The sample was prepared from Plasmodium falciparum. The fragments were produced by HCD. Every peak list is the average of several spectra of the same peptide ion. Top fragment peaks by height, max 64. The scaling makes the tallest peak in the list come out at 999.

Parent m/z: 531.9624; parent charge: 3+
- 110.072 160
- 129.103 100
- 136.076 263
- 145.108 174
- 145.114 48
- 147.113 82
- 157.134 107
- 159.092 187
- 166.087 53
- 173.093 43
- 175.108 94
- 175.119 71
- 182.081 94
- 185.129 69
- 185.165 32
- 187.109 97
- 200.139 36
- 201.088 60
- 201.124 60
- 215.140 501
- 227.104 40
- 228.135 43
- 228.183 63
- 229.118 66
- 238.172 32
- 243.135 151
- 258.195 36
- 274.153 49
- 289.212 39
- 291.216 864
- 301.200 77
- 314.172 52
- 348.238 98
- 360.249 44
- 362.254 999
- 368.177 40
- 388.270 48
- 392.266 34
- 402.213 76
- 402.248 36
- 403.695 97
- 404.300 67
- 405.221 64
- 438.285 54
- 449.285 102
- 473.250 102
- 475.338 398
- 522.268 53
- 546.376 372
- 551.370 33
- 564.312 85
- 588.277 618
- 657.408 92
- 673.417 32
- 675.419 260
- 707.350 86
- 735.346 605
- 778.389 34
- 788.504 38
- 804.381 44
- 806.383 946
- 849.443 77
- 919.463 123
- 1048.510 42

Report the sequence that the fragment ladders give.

The precursor, m/z 531.9624 with charge state 3+, has neutral mass 1592.865 Da.

Starting from water plus a proton (19.018), the y series reads from the C-terminus:
y1 291.216: +272.198 = K(+144.10)
y2 362.254: +71.038 = A
y3 475.338: +113.084 = L/I
y4 546.376: +71.038 = A
y5 675.419: +129.043 = E
y6 788.504: +113.085 = L/I
Interval from the last y ion to the full peptide (MH+): 805.37 = a gap that this step does not resolve

From a start of one proton (1.007), the b ions read from the N-terminal end:
b1 274.153: +273.146 = E with the terminal +144.10
b2 402.213: +128.060 = Q
b3 473.250: +71.037 = A
b4 588.277: +115.027 = D
b5 735.346: +147.069 = F
b6 806.383: +71.037 = A
b7 919.463: +113.080 = L/I
b8 1048.510: +129.047 = E

Matched peptide: (itraq4)-EQADFALEALAK(itraq4). Calculated mass: 1592.865 Da. Telling L from I takes more than these masses.

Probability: 99%
Matched peaks: whole tag = 145.108, internal-AL-28 = 157.134, internal-EA-28 = 173.093, internal-AL = 185.129, internal-EA = 201.088, internal-LE-28 = 215.140, y3(2+) = 238.172, internal-LE = 243.135, b1 = 274.153, y1 = 291.216, internal-ALE = 314.172, y2 = 362.254, b2 = 402.213, b3 = 473.250, y3 = 475.338, y4 = 546.376, b4 = 588.277, y5-18 = 657.408, y5 = 675.419, a5 = 707.350, b5 = 735.346, a6 = 778.389, y6 = 788.504, b6 = 806.383, b7 = 919.463, b8 = 1048.510